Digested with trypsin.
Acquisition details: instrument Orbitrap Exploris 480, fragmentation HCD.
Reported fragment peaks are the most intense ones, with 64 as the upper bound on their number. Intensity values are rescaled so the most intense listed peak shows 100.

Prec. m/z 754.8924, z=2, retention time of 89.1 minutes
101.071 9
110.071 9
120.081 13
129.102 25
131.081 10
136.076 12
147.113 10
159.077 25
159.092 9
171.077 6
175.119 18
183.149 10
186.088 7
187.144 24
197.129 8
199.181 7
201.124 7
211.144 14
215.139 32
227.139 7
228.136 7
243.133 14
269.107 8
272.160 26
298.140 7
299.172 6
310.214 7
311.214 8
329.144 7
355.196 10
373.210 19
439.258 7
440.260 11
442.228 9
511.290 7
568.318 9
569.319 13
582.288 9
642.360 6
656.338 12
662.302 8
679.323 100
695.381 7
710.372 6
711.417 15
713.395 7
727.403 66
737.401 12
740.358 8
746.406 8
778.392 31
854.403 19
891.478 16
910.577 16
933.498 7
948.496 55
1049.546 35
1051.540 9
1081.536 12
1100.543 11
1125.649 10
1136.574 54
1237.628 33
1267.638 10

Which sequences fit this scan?
SALTSTGLVPFMER
Reliability: confident, 99%

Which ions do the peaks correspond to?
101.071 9 none
110.071 9 none
120.081 13 immonium F
129.102 25 none
131.081 10 a2+
136.076 12 none
147.113 10 none
159.077 25 b2+
159.092 9 none
171.077 6 none
175.119 18 y1+
183.149 10 none
186.088 7 none
187.144 24 int. LT-CO
197.129 8 int. VP
199.181 7 none
201.124 7 none
211.144 14 none
215.139 32 int. LT
227.139 7 none
228.136 7 none
243.133 14 none
269.107 8 none
272.160 26 b3+
298.140 7 none
299.172 6 none
310.214 7 int. LVP
311.214 8 none
329.144 7 none
355.196 10 b4-H2O+
373.210 19 b4+
439.258 7 none
440.260 11 none
442.228 9 b5-H2O+
511.290 7 none
568.318 9 none
569.319 13 none
582.288 9 none
642.360 6 none
656.338 12 none
662.302 8 y5-NH3+
679.323 100 y5+
695.381 7 none
710.372 6 none
711.417 15 none
713.395 7 none
727.403 66 none
737.401 12 none
740.358 8 none
746.406 8 none
778.392 31 y6+
854.403 19 none
891.478 16 y7+
910.577 16 none
933.498 7 none
948.496 55 y8+
1049.546 35 y9+
1051.540 9 none
1081.536 12 none
1100.543 11 none
1125.649 10 none
1136.574 54 y10+
1237.628 33 y11+
1267.638 10 none